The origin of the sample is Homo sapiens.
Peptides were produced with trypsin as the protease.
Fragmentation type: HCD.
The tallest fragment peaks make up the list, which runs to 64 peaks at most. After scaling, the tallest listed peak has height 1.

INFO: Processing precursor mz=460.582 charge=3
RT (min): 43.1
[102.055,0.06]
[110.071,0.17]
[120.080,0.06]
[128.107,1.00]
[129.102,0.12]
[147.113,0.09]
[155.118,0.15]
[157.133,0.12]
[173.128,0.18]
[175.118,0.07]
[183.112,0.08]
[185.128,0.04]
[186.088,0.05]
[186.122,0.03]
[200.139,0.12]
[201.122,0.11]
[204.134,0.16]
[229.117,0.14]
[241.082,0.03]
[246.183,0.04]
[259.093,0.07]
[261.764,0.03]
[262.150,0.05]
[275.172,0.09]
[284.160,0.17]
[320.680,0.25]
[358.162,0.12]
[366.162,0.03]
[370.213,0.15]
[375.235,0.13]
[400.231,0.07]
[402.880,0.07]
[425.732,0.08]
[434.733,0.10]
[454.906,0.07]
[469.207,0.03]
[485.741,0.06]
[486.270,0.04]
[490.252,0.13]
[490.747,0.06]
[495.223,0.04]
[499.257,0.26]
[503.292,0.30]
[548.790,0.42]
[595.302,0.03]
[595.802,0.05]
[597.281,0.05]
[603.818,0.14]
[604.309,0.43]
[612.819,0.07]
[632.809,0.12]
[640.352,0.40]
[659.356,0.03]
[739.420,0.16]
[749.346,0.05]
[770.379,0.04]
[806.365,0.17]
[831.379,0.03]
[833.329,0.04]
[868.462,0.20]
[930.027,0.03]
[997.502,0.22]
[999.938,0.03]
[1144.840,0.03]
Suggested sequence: (ac)-LQVEEVHQLSR
Confidence in the match: secure, 99%
Mods: acetylation on the N-terminus
Elemental formula: C59H98N18O20
Monoisotopic mass: 1378.7205 Da
Share of listed intensity explained: 74%
Cleavages seen: 10 of 10
Taxon: Homo sapiens
Residues whose order the peaks leave open: none
Peaks accounted for: 102.055 is immonium E | 110.071 is immonium H | 128.107 is a1 | 173.128 is int LS-CO | 175.118 is y1 | 183.112 is int LS-H2O | 201.122 is int LS | 229.117 is int VE | 241.082 is int EE-H2O | 259.093 is int EE | 262.150 is y2 | 284.160 is b2 | 320.680 is y5^2 | 358.162 is int VEE | 370.213 is y6^2 | 375.235 is y3 | 425.732 is y7-H2O^2 | 434.733 is y7^2 | 454.906 is prec-NH3^3 | 486.270 is y4-NH3 | 490.252 is y8-H2O^2 | 490.747 is y8-NH3^2 | 495.223 is int EEVH | 499.257 is y8^2 | 503.292 is y4 | 548.790 is y9^2 | 603.818 is y10-H2O^2 | 604.309 is y10-NH3^2 | 612.819 is y10^2 | 640.352 is y5 | 739.420 is y6 | 868.462 is y7 | 997.502 is y8